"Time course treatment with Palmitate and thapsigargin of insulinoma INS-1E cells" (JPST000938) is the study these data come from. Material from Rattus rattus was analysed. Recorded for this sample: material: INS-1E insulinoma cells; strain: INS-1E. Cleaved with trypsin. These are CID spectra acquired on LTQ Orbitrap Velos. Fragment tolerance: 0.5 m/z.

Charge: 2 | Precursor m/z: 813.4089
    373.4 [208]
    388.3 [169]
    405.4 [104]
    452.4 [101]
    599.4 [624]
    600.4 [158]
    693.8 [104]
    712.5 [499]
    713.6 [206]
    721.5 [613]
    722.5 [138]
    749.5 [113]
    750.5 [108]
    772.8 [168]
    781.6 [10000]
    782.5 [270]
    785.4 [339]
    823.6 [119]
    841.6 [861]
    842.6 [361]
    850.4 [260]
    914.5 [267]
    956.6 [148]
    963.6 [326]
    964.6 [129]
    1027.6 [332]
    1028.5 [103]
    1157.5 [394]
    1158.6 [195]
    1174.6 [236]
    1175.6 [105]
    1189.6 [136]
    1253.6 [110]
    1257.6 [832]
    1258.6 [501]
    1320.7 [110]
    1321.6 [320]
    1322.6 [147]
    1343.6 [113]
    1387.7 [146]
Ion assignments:
- y3 +VVR, 373.4
- y5 +PE, 599.4
- y6 +L, 712.5
- y7 +E, 841.6
- y9 +W[+31.9898]D, 1174.6
- b1 +[+304.2054]-M[+15.9949], 452.4
- b3 +W[+31.9898]D, 785.4
- b4 +E, 914.5
- b5 +L, 1027.6
- y9-NH3, 1157.5
- y5 M+1, 600.4
- y6 M+1, 713.6
- y7 M+1, 842.6
- b5 M+1, 1028.5
- y9-NH3 M+1, 1158.6
- y9 M+1, 1175.6
What it could be:
1. [+304.2054]-M[+15.9949]W[+31.9898]DELPEVVR (strong, 90%)
Chemical formula: C64[13C]7H112N17[15N]O23S | Calculated mass: 1624.8074 Da | Mass error: -2.5 ppm | Matched intensity: 25%